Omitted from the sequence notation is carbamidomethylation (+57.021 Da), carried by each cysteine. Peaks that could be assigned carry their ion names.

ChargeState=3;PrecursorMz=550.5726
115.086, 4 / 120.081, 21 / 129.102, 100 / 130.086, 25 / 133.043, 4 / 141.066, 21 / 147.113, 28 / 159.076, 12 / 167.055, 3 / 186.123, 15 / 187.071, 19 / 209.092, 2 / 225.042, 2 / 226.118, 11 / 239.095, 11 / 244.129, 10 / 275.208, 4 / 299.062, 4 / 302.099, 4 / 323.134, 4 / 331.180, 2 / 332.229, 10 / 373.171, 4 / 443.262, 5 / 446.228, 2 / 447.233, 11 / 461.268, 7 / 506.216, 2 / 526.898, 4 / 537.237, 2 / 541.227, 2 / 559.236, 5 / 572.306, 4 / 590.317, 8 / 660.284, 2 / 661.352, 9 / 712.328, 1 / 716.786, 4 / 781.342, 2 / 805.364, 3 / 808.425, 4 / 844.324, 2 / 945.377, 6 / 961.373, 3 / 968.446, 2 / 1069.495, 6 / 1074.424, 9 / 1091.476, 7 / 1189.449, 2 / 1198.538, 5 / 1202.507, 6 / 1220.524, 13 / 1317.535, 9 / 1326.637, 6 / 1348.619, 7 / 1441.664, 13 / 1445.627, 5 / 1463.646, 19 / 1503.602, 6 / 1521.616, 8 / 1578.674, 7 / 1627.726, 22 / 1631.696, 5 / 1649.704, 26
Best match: unknown

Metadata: This one is from Homo sapiens. Sample details: material: cerebrospinal fluid. Digestion of the proteins employed trypsin. The measurements were made on Q Exactive. These are deconvoluted peaks, so an ion of higher charge, the precursor included, can appear at its 1+ m/z.